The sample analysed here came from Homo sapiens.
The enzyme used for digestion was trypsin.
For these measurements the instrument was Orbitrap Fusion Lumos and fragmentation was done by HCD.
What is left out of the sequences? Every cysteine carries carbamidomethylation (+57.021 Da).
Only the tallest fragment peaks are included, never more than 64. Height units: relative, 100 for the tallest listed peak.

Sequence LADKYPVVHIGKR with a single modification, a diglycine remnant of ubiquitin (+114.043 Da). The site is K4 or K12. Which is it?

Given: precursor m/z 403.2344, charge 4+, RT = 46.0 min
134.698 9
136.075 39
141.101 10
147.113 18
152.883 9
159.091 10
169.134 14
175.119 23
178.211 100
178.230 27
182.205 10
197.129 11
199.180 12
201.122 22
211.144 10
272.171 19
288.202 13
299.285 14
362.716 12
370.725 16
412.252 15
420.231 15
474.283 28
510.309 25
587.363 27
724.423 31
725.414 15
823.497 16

K12 fits y3 at 474.283, y4 at 587.363 and y5 at 724.423; the alternative, K4, fails to. The peptide is LADKYPVVHIGK[+114.0429]R; the site is K12.

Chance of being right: 99%
Assigned peaks:
m/z 136.075: immonium Y
m/z 724.423: y5
m/z 474.283: y3
m/z 587.363: y4
m/z 510.309: y8++
m/z 175.119: y1
m/z 823.497: y6
m/z 412.252: y6++
m/z 362.716: y5++